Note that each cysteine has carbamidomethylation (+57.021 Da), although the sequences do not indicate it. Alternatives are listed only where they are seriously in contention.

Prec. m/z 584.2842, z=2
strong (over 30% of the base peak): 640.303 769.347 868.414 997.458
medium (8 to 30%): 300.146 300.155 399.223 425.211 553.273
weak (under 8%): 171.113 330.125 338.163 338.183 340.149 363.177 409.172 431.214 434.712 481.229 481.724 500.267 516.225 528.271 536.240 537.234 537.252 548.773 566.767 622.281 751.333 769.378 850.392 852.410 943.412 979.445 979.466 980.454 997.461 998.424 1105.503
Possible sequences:
  AVEVESQSYR	secure
Calculated monoisotopic mass: 1166.5568 Da
Precursor mass error: -2.5 ppm
Matched intensity: 82%
From protein: TonB-dependent receptor (CCNA_00615, A0A0H3C5V2)
Position in protein: 430-439
Measured neutral mass: 1166.554 Da
Order not fixed by the main ion series: Y9-R10
Assigned peaks: b(2) (171.113), b(3) (300.155), y(2) (338.183), b(4) (399.223), y(3) (425.211), y(7)^2+ (434.712), b(5) (528.271), y(4)-NH3 (536.240), y(9)^2+ (548.773), y(4) (553.273), y(5) (640.303), y(6)-H2O (751.333), y(6) (769.347), y(7) (868.414), y(8)-H2O (979.445), y(8) (997.458)

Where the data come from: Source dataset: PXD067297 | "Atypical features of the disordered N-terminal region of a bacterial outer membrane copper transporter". Source species: Caulobacter vibrioides NA1000. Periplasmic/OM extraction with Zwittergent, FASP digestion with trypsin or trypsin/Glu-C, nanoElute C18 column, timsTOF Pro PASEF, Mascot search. Conditions of this sample: strain: NA1000; medium: PYE. Cleavage enzyme: trypsin. The peptides were measured on timsTOF Pro.